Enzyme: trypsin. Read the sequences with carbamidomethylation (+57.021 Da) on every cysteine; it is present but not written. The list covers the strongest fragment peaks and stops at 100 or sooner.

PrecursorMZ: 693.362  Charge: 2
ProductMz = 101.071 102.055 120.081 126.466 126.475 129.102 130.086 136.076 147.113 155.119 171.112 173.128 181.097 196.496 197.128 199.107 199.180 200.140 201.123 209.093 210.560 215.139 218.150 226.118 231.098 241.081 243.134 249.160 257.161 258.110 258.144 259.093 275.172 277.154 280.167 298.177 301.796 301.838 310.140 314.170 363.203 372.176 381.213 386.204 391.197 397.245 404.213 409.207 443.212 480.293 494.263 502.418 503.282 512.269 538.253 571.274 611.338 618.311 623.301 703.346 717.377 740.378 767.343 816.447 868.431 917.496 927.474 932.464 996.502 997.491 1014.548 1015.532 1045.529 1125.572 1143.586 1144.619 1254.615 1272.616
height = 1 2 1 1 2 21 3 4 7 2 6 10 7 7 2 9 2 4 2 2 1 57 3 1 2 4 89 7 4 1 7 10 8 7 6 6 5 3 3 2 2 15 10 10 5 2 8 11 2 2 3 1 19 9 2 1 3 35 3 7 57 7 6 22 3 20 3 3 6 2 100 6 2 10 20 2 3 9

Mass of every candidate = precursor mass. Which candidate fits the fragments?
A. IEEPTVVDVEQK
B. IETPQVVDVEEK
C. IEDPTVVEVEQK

IEEPTVVDVEQK (A). b and y ions matched: 13 for A, 4 for B and 7 for C.

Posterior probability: 99%
Assigned peaks:
m/z 101.071: Imm-Q
m/z 102.055: Imm-E
m/z 129.102: y1-18
m/z 130.086: y1-17
m/z 147.113: y1
m/z 171.112: int PT-28
m/z 173.128: int TV-28
m/z 181.097: int PT-18
m/z 199.107: int PT
m/z 201.123: int TV
m/z 215.139: a2
m/z 231.098: int EE-28
m/z 241.081: int EE-18
m/z 243.134: b2
m/z 257.161: y2-18
m/z 258.110: int EQ
m/z 258.144: y2-17
m/z 259.093: int EE
m/z 275.172: y2
m/z 280.167: int PTV-18
m/z 298.177: int PTV
m/z 314.170: int VVD
m/z 372.176: b3
m/z 386.204: y3-18
m/z 397.245: int PTVV
m/z 404.213: y3
m/z 443.212: int VDVE
m/z 503.282: y4
m/z 512.269: int PTVVD
m/z 611.338: int PTVVDV
m/z 618.311: y5
m/z 717.377: y6
m/z 816.447: y7
m/z 917.496: y8
m/z 1014.548: y9
m/z 1125.572: y10-18
m/z 1143.586: y10
m/z 1254.615: y11-18
m/z 1272.616: y11